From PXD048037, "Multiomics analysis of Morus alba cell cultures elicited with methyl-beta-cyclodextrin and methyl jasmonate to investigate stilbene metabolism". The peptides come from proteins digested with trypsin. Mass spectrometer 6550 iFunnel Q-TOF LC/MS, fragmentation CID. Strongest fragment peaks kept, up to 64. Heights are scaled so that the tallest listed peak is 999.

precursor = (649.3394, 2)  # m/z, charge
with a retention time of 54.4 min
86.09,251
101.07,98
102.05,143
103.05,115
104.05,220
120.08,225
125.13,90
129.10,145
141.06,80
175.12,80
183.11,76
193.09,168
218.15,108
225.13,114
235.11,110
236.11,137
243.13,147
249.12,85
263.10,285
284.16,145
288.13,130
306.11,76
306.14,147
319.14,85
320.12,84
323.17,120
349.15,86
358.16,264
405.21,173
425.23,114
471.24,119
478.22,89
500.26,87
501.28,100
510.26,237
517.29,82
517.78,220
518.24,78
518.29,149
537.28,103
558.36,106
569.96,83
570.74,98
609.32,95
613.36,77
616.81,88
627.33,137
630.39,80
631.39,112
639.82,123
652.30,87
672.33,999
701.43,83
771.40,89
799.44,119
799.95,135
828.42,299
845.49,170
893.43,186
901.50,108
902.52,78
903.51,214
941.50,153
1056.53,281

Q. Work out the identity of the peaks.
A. {"imm L/I": 86.09, "imm Q": 101.07, "imm F": 120.08, "b2-H2O": 141.06, "y1": 175.12, "b3-H2O": 288.13, "b3": 306.14, "b4": 405.21, "b5": 518.29, "y4": 537.28, "y5": 652.30, "y7": 893.43}

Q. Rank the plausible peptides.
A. GTFVLQDSQFR
Posterior probability: 90%